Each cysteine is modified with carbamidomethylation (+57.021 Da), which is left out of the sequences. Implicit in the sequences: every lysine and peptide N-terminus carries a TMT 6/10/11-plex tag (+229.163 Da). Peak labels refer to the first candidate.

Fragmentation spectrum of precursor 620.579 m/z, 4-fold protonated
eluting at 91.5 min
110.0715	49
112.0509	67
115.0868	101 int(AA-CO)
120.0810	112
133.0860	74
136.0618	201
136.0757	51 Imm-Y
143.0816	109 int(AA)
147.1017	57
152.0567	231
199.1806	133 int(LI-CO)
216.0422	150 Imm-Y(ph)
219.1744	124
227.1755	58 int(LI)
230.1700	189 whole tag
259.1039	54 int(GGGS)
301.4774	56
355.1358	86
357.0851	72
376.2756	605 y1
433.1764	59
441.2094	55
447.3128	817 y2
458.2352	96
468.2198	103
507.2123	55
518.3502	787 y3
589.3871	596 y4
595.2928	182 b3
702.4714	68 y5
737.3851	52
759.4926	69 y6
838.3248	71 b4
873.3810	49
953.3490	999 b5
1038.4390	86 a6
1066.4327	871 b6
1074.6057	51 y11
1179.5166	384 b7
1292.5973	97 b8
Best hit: SYDY(+79.97)DLIIIGGGSGGLAAAK 95%
Mods: phosphorylation on Y4; Calculated mass: 2478.2813 Da; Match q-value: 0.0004; Protein's organism: Homo sapiens; Neutral mass: 2478.287 Da

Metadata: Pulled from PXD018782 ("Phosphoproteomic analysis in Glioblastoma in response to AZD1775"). The analysed material came from Homo sapiens. Conditions of this sample: strain: patient-derived xenograft line GBM22; material: glioblastoma xenograft tumour tissue; health: glioblastoma; method: TMT10plex labelling. Digest: trypsin. Fragmented using HCD.